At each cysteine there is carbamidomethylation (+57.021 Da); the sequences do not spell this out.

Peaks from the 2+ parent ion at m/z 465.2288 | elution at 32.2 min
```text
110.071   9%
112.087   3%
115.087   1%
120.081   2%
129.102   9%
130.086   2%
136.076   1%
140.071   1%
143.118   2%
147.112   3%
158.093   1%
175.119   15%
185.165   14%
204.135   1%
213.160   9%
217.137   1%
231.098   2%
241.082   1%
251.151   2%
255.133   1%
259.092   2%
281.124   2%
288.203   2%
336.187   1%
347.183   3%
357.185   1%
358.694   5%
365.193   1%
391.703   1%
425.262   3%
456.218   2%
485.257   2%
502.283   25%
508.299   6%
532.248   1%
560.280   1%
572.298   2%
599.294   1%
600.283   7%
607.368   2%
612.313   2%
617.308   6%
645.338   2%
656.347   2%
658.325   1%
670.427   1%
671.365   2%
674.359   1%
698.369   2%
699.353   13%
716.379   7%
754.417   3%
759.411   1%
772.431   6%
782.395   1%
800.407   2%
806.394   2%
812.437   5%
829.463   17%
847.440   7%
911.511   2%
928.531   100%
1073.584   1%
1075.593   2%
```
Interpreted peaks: 110.071 (imm H) | 112.087 (imm R-17) | 158.093 (y1-17) | 175.119 (y1) | 231.098 (a2) | 241.082 (b2-18) | 259.092 (b2) | 288.203 (y2) | 336.187 (y5^2) | 391.703 (y6-18^2) | 425.262 (y3) | 508.299 (y4-64) | 572.298 (y4) | 607.368 (y5-64) | 671.365 (y5) | 782.395 (y6-18) | 800.407 (y6)
Possible identities: {"EEVM[+15.9949]HIR": 0.90}
Modified residues: oxidation on M4; Precursor mass error: -0.6 ppm; Share of listed intensity explained: 16%; Bond coverage: 6 of 6; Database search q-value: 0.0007; Residues whose order the peaks leave open: none
Probably mixed in: VLVDNGRR/2 at m/z 464.77, with 213.160 (b2) | 502.283 (y4) | 617.308 (y5) | 716.379 (y6) | 754.417 (b7) | 829.463 (y7)

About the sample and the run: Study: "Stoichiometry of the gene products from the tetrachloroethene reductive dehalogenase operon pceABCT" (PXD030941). The digest was prepared with trypsin. Spectra were acquired on Orbitrap Exploris 480.